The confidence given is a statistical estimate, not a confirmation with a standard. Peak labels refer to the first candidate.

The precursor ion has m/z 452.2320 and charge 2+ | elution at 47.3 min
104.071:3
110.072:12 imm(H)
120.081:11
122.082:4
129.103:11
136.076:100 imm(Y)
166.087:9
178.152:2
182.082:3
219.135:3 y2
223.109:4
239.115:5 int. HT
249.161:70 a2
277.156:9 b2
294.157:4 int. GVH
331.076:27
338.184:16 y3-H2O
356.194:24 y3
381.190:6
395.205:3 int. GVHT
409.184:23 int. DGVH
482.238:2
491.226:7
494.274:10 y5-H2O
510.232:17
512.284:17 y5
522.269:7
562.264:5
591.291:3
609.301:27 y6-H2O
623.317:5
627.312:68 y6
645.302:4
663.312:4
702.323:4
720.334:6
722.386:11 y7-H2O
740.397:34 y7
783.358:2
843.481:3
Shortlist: {"YLDGVHTV": 0.99}
Calculated mass: 902.4498 Da | Mass error: -0.4 ppm | Share of listed intensity explained: 75% | Bond coverage: 5 of 7 | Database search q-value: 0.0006 | From protein: Peptidyl-prolyl cis-trans isomerase-like 4 (PPIL4, Q8WUA2) | Measured neutral mass: 902.449 Da

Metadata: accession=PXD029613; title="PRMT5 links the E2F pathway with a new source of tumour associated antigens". Source organism: Homo sapiens. Sample conditions: strain: HCT116; material: colon cancer cells. These are peptides measured without any protease digest. Analysis was carried out on Orbitrap Fusion Lumos.